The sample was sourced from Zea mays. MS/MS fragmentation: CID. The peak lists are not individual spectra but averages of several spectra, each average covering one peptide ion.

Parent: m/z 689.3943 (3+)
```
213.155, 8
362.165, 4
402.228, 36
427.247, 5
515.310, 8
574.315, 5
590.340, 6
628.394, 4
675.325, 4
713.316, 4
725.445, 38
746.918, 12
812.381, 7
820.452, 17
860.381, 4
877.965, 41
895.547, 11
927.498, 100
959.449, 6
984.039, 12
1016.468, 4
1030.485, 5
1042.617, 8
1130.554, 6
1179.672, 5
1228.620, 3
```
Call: VIVDFLAEHFGLPLLPASK - secure
Chemical formula: C100H156N22O25
Fragment assignments: b(2) 213.155 | int VDF 362.165 | y(4) 402.228 | b(4) 427.247 | y(5) 515.310 | b(5) 574.315 | y(11)(2+) 590.340 | y(6) 628.394 | y(7) 725.445 | y(14)(2+) 746.918 | y(15)(2+) 820.452 | y(16)(2+) 877.965 | y(9) 895.547 | y(17)(2+) 927.498 | y(18)(2+) 984.039 | y(10) 1042.617 | y(11) 1179.672 | b(11) 1228.620